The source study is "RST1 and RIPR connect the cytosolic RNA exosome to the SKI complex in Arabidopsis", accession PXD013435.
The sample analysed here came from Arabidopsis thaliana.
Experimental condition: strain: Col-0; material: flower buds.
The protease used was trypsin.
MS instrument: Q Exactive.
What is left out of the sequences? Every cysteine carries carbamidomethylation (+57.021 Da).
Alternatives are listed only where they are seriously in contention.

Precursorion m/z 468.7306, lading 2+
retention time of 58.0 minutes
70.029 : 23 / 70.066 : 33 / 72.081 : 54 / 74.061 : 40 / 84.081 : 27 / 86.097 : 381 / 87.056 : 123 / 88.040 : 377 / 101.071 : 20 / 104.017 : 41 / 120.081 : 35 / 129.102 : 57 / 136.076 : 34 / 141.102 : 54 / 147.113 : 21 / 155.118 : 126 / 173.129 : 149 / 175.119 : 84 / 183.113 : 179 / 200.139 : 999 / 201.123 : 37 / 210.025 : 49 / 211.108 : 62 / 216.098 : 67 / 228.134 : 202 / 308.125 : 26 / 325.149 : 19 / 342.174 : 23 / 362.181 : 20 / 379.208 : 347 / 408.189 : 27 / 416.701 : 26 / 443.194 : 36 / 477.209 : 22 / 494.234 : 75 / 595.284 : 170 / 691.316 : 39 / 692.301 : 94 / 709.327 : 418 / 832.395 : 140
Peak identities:
- 175.12: y1
- 379.21: y3
- 494.23: y4
- 595.28: y5
- 709.33: y6
- 228.13: b2
- 342.17: b3
- 362.18: y3-NH3
- 477.21: y4-NH3
- 691.32: y6-H2O
- 692.30: y6-NH3
- 211.11: b2-NH3
- 325.15: b3-NH3
- 87.06: a1
- 200.14: a2
- 216.10: internal-NT
- 74.06: T immonium
- 86.10: L/I immonium
- 88.04: D immonium
- 120.08: F immonium
Rank 1: NLNTDGFR
Confidence: very strong
Modifications: none; Share of listed intensity explained: 76%; Cleavages seen: 5 of 7; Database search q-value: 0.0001; Neutral mass: 935.447 Da; Order not fixed by the main ion series: N1-L2, G6-F7